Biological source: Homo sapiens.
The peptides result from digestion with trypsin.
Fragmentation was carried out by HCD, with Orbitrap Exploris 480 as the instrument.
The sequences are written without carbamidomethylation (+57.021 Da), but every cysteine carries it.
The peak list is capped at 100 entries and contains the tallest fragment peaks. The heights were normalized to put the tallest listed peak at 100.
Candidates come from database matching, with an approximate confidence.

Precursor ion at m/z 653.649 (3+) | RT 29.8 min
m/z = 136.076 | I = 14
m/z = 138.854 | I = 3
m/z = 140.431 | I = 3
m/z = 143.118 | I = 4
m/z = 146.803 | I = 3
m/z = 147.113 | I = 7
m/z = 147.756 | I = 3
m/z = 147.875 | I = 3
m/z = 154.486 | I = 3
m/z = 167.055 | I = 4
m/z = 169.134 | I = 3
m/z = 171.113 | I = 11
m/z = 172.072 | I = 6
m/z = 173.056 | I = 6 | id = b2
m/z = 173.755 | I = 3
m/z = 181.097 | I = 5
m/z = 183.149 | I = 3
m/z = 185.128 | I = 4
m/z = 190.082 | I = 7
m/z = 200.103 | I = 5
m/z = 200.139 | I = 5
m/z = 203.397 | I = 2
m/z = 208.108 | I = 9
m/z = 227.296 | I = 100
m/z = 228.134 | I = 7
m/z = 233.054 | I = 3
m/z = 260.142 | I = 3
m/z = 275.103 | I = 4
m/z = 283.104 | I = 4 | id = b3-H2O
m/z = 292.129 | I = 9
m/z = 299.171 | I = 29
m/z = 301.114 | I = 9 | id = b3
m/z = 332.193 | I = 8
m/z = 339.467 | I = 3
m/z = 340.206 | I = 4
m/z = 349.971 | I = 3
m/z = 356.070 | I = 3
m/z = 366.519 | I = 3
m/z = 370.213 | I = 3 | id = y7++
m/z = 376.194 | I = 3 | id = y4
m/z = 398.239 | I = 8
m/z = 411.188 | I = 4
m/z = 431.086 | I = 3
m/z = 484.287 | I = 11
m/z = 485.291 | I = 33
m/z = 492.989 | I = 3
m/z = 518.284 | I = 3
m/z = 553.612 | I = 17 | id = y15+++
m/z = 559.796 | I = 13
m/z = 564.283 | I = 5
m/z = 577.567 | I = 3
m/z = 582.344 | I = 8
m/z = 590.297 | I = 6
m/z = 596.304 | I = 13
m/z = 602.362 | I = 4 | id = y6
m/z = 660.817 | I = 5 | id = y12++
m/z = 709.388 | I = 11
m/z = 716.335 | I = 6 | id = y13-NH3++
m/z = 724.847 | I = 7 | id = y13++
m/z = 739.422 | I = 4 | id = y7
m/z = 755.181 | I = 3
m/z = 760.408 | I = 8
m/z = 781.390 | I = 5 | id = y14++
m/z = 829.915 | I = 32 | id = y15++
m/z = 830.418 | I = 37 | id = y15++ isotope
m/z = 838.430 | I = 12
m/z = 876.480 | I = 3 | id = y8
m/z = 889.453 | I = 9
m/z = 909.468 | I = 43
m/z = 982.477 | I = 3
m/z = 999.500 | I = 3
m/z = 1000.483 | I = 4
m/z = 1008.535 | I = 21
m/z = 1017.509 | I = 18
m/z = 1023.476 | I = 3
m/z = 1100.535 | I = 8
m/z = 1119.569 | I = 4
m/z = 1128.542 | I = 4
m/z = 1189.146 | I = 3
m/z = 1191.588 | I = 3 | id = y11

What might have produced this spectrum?
DGQPLQEDEAHHIISGGR (99%)
Another precursor seems to contribute: VAQVAEITYGQK [z=2] - y1 147.113, b2 171.113, b3 299.171, y3 332.193, b4 398.239, y5 596.304, y6 709.388, y7 838.430, y8 909.468, y9 1008.535